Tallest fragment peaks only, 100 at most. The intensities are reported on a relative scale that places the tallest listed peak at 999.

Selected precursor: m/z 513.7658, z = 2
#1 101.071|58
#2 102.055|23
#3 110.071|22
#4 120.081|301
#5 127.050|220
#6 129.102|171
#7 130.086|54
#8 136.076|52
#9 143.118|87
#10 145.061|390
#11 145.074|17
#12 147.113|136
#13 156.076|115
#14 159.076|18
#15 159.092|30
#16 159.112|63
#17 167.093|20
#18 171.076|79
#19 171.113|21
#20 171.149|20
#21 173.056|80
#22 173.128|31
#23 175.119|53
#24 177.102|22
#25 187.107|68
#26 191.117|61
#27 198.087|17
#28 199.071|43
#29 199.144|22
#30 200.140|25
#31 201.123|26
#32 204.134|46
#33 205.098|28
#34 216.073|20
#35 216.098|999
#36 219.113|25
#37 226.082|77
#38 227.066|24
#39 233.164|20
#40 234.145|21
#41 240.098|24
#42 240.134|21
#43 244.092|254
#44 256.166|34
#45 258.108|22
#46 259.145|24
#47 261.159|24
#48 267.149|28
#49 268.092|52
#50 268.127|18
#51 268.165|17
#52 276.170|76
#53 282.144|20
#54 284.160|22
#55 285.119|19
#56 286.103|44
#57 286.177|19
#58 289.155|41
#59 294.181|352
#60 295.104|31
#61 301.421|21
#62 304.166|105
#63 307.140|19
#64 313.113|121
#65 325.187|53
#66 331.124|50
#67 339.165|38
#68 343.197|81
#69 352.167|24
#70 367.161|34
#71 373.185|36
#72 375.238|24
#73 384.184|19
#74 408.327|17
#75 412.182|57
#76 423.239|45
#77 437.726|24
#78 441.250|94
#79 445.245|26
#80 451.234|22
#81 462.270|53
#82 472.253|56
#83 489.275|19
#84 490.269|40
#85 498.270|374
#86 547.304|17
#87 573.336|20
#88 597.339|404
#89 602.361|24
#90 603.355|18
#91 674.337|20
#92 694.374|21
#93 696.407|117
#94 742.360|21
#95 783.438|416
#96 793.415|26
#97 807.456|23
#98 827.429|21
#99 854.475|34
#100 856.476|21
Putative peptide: [+57.0215]-DASVVGFFK
Est. probability: 55%
Other possibilities: D[+57.0215]ASVVGFFK, 35%
The site of the modification is ambiguous.
Annotated peaks, taking the likeliest candidate:
* 120.081 = immonium F
* 129.102 = y1-H2O
* 130.086 = y1-NH3
* 145.061 = a1
* 147.113 = y1
* 159.076 = int. AS
* 159.112 = int. SV-CO
* 171.149 = int. VV-CO
* 173.056 = b1
* 177.102 = int. GF-CO
* 187.107 = int. SV
* 199.144 = int. VV
* 205.098 = int. GF
* 216.098 = a2
* 226.082 = b2-H2O
* 244.092 = b2
* 256.166 = int. VVG
* 268.165 = int. SVV-H2O
* 276.170 = y2-H2O
* 286.177 = int. SVV
* 294.181 = y2
* 304.166 = int. VGF
* 313.113 = b3-H2O
* 331.124 = b3
* 343.197 = int. SVVG
* 352.167 = int. GFF
* 412.182 = b4-H2O
* 423.239 = y3-H2O
* 441.250 = y3
* 451.234 = int. VGFF
* 498.270 = y4
* 597.339 = y5
* 696.407 = y6
* 783.438 = y7
* 854.475 = y8

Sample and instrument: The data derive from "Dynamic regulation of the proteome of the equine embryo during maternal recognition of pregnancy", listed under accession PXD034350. Organism(s): Equus caballus. Conditions of this sample: material: embryo (conceptus). The digest was prepared with trypsin. MS instrument: Q Exactive HF | fragmentation: HCD.